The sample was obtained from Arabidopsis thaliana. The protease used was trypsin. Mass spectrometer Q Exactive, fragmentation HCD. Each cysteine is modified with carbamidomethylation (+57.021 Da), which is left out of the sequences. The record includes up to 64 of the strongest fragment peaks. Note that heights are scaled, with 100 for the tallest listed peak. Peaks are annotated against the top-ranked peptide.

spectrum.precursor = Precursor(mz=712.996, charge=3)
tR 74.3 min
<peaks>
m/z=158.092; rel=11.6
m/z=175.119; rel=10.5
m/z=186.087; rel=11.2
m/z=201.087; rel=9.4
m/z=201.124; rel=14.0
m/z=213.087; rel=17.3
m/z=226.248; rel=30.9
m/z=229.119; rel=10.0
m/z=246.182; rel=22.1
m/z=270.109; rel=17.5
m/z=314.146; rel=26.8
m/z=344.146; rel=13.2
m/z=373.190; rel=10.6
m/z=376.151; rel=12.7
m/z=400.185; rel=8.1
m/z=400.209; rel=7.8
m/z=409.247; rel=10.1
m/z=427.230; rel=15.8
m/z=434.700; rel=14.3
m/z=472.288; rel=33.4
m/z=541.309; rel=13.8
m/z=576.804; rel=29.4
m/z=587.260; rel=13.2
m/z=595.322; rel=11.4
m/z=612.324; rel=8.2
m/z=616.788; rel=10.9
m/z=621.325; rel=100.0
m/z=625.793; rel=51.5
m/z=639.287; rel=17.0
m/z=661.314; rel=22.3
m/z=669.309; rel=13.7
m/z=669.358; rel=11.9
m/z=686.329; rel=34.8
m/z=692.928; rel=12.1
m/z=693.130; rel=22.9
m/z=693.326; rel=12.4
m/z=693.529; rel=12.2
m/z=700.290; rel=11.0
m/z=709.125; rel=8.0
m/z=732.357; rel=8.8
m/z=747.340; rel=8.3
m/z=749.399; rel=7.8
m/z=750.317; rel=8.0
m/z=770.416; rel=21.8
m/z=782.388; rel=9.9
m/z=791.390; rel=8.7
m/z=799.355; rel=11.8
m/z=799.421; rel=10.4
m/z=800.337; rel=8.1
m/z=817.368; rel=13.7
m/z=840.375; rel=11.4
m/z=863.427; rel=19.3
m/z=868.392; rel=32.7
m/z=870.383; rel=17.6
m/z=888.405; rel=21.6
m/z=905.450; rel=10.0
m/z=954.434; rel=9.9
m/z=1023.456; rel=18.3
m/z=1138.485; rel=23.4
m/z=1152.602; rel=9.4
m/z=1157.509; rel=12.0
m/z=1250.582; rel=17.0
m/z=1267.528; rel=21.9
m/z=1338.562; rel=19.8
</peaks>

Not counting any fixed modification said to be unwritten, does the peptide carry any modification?
No, there is none to report.

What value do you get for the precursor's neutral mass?
2135.966 Da, the result of (m/z minus 1.00728) times 3.

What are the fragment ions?
246.18 is y2; 409.25 is y3; 621.33 is y5; 863.43 is y7; 1023.46 is y8; 1138.49 is y9; 1267.53 is y10; 1338.56 is y11; 186.09 is b2; 314.15 is b3; 427.23 is b4; 587.26 is b5; 686.33 is b6; 799.42 is b7; 732.36 is y6-NH3; 669.31 is b6-NH3; 782.39 is b7-NH3; 158.09 is a2; 373.19 is internal LCV; 376.15 is internal PDY

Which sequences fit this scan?
NAQLCVLAEDCNQPDYVK
ID confidence: near certain, 99%